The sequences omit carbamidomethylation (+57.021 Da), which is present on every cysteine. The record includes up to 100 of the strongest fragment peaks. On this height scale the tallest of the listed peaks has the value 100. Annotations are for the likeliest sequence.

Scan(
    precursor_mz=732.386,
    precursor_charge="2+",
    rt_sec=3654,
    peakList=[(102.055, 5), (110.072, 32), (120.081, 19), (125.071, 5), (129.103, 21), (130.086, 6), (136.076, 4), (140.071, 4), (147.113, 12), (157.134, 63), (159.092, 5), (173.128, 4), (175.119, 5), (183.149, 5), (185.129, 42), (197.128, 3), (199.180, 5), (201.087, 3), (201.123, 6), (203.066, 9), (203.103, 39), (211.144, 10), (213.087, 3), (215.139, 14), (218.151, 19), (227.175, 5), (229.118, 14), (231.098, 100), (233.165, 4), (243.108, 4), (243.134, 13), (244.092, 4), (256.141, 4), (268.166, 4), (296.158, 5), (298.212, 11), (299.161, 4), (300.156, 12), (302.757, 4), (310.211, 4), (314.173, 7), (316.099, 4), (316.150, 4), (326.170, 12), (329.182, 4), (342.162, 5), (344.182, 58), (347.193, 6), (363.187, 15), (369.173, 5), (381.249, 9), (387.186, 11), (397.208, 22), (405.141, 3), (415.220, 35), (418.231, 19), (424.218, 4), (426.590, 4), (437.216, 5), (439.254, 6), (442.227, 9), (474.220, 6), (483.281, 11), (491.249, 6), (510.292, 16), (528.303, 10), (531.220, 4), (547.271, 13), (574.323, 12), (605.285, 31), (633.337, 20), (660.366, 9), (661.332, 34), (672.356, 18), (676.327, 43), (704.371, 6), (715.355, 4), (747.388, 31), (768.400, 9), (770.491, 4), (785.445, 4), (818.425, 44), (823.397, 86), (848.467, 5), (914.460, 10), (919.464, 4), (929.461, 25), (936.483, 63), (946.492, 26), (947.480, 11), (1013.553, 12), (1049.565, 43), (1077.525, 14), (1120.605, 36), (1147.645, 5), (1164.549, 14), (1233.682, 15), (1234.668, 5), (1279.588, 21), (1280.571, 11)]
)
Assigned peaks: 147.113 is y1 +K | 363.187 is y3 +SE | 491.249 is y4 +Q | 605.285 is y5 +N | 676.327 is y6 +A | 823.397 is y7 +F | 936.483 is y8 +L | 1049.565 is y9 +L | 1120.605 is y10 +A | 1233.682 is y11 +L | 231.098 is b2 +TE | 344.182 is b3 +L | 415.220 is b4 +A | 528.303 is b5 +L | 129.103 is y1-18 | 130.086 is y1-17 | 474.220 is y4-17 | 919.464 is y8-17 | 213.087 is b2-18 | 326.170 is b3-18 | 397.208 is b4-18 | 510.292 is b5-18 | 203.103 is a2 | 199.180 is int(LL-28) | 215.139 is int(EL-28) | 227.175 is int(LL) | 243.108 is int(NQ) | 243.134 is int(EL) | 296.158 is int(ELA-18) | 298.212 is int(LAL) | 314.173 is int(ELA) | 102.055 is imm. E | 120.081 is imm. F
Call: TELALLFANQSEK
Est. probability: 90%
Mods: none | Bond coverage: 10 of 12 | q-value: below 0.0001 | Observed mass: 1462.757 Da | Residues the ladder does not order: T1-E2, S11-E12
Likely co-fragmented peptide: ALDSMQASLEAEAK [z=2] - 185.129 is b2 | 218.151 is y2 | 300.156 is b3 | 347.193 is y3 | 387.186 is b4 | 418.231 is y4 | 547.271 is y5 | 747.388 is y7 | 818.425 is y8 | 946.492 is y9 | 1077.525 is y10 | 1279.588 is y12

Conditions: The material is from Drosophila melanogaster. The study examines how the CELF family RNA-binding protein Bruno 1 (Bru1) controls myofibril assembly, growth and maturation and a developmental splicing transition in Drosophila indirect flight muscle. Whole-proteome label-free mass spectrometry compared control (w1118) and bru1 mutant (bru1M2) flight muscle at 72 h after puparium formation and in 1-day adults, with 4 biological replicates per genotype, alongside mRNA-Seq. enzyme=trypsin. MS2 spectra: HCD, acquired on Q Exactive HF.